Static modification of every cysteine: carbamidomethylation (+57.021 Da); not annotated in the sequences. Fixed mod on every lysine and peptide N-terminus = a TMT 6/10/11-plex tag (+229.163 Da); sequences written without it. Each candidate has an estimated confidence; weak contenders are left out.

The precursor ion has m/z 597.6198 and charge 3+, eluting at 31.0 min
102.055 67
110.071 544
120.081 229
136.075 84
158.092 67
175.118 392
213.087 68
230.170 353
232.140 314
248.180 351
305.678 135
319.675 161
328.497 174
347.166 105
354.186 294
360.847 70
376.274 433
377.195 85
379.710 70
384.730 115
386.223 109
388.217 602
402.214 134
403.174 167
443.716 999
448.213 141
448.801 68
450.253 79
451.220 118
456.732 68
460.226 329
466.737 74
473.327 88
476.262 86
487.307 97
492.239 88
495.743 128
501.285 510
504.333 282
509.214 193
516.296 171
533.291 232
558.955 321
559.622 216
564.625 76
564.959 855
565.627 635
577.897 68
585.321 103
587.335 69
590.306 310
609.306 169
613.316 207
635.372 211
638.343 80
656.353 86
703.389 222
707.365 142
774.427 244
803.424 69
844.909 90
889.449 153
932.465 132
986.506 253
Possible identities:
1) VGDHS[Phospho]PDALNVMAR [0.99]
Modified residues: phosphorylation on S5
Molecular formula: C69[13C]4H121N21[15N]O26PS
Monoisotopic mass: 1789.8385 Da
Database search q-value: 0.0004
Protein: Protein FAM83G (fam83gb, A0A8M2BI56)
Residues: 616-629
Precursor neutral mass: 1789.838 Da
Fragment annotation: imm(H) (110.071), y1-NH3 (158.092), y1 (175.118), intact tag (230.170), b4++ (319.675), b5-H3PO4++ (354.186), y3 (377.195), b5++ (403.174), b7-H3PO4++ (460.226), y4 (476.262), b8-H3PO4++ (495.743), b3 (501.285), b7++ (509.214), prec-H3PO4+++ (564.959), y5 (590.306), b10-H3PO4++ (609.306), b4 (638.343), y6 (703.389), b5-H3PO4 (707.365), y7 (774.427), y8 (889.449), y9 (986.506)

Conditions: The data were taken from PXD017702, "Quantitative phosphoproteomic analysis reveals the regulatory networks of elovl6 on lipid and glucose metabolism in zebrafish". Material from Danio rerio was analysed. Liver lysis in 8 M urea, trypsin digestion, TMT labelling and pooling, high-pH reverse-phase fractionation into 6 fractions, IMAC phosphopeptide enrichment; nanoLC (EASY-nLC 1000) Q Exactive Plus DDA, HCD. The sample: material: liver; extract: IMAC phosphopeptide enrichment; tmt mix: wild type and elovl6 knockout livers. Proteins were proteolysed with trypsin. Measured on Q Exactive Plus (HCD).